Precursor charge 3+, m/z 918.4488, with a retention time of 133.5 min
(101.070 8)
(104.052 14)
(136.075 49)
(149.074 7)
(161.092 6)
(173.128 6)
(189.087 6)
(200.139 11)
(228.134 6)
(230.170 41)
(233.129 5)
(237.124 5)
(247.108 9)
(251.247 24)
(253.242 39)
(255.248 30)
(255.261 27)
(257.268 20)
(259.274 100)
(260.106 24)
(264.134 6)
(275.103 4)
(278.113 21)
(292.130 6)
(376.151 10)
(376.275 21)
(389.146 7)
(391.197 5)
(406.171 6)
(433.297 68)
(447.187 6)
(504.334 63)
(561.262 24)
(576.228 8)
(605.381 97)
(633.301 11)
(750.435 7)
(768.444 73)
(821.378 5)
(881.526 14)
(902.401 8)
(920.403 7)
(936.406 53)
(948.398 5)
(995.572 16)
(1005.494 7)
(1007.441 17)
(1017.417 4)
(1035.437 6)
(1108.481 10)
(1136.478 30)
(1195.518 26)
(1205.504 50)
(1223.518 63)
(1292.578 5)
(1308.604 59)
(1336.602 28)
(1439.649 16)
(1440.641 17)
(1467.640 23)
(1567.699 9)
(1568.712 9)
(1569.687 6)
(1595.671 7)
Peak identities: 376.275 is y1, 433.297 is y2, 504.334 is y3, 605.381 is y4, 768.444 is y5, 881.526 is y6, 995.572 is y7, 189.087 is b2, 561.262 is b5, 821.378 is b7, 936.406 is b8, 1007.441 is b9, 1136.478 is b10, 1223.518 is b11, 1336.602 is b12, 1467.640 is b13, 750.435 is y5-H2O, 1205.504 is b11-H2O, 161.092 is a2, 1195.518 is a11, 1308.604 is a12, 1439.649 is a13, 200.139 is internal NL-CO, 228.134 is internal NL, 260.106 is internal MQ, 264.134 is internal QY-CO, 278.113 is internal YN, 292.130 is internal QY, 376.151 is internal PYD, 391.197 is internal YNL, 406.171 is internal QYN, 447.187 is internal PYDA, 576.228 is internal PYDAE, 101.070 is imm Q, 104.052 is imm M, 136.075 is imm Y, 230.170 is cleaved tag, 1440.641 is a13 isotope
Putative peptide: TSDTRPYDAESIMQYNLYTAGK[TMT6plex]
Confidence: 99%
Modified residues: a TMT 6/10/11-plex tag on K22
Formula: C117[13C]4H186N29[15N]O41S
Mass error: +1.0 ppm
Protein: Metalloendopeptidase (MGAL_10B008861, A0A8B6E1G7)
Residues: 39-60
Species: Mytilus galloprovincialis
Order not shown by the fragments: T1-S2, D3-R5, P6-Y7, Q14-Y15

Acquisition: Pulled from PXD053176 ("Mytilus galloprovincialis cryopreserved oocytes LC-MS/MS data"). Sample: Mytilus galloprovincialis. Sample conditions: material: oocytes; multiplexed conditions: seawater control, DMSO 1.5 M, ethylene glycol 1.5 M, each cryoprotectant with flash freezing or monitored slow freezing; fraction: 3. Peptides were produced with trypsin as the protease. The data come from LTQ Orbitrap Elite.